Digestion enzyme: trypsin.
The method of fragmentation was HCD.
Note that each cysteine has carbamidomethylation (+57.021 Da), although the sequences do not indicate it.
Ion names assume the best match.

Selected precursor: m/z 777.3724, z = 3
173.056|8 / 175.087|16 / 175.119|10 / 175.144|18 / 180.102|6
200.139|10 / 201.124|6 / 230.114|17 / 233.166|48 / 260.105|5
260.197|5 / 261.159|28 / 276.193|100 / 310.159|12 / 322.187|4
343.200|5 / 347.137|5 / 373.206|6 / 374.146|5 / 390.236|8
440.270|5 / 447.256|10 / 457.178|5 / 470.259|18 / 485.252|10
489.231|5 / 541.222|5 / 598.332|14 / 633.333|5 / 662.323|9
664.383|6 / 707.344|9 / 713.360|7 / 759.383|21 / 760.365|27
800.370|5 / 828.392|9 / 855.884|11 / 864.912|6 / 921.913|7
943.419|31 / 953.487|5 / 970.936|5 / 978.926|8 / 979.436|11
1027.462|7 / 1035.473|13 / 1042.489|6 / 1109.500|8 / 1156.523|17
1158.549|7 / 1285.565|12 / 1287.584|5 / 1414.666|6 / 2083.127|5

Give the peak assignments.
  175.119 y1
  233.166 a2
  261.159 b2
  322.187 y2
  485.252 y3
  598.332 y4
  707.344 y11(2+)
  713.360 y5
  800.370 y13(2+)
  828.392 y6
  855.884 y14-NH3(2+)
  921.913 y15(2+)
  943.419 y7
  978.926 y16(2+)
  979.436 y16(2+)+i
  1035.473 y17(2+)
  1042.489 y8
  1156.523 y9
  1285.565 y10

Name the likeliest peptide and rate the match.
* LFLNDQGEKENVDDDIYFR (0.99)

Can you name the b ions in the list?
b2.

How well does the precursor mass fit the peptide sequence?
A theoretical m/z of 777.3694 puts the error at +3.9 ppm.